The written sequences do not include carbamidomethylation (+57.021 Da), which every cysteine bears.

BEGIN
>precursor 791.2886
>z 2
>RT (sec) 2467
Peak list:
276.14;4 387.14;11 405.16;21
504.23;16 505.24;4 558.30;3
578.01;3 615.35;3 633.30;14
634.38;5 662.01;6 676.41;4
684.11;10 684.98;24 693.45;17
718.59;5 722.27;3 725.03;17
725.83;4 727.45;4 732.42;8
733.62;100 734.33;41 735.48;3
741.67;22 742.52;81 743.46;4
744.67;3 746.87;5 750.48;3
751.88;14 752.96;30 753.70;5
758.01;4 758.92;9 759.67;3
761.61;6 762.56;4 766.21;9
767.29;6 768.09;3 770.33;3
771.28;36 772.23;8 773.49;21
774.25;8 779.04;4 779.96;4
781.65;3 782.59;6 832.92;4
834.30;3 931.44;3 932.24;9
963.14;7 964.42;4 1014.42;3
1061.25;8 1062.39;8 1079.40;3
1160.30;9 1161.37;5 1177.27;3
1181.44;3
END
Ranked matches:
1) QSNAS[Phospho]S[Phospho]DVEVEEK: 0.95
Mods: phosphorylation on S5 and phosphorylation on S6 | Molecular formula: C56H94N16O33P2 | Backbone bonds with an ion: 8 of 12 | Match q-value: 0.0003 | Organism: Mus musculus | Observed mass: 1580.563 Da
Ion assignments: 276.14 y2, 387.14 y3-H2O, 405.16 y3, 504.23 y4, 505.24 y4 M+1, 615.35 y5-H2O, 633.30 y5, 634.38 y5 M+1, 684.11 y11++, 732.42 y6, 742.52 precursor-H3PO4++, 932.24 b8-NH3, 1014.42 y8, 1061.25 b9-NH3, 1079.40 b10-H3PO4, 1160.30 b10-NH3, 1161.37 b10-NH3 M+1, 1177.27 b10, 1181.44 y9

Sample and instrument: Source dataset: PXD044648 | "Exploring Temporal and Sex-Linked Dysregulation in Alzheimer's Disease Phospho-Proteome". The material is from Mus musculus. Conditions of this sample: material: hippocampus; time: 9 months of age; extract: TiO2-enriched phosphopeptides. The sample was digested using trypsin. Spectra were recorded on LTQ Orbitrap Elite using CID fragmentation. Low-resolution MS/MS; allow 0.5 m/z on fragment masses.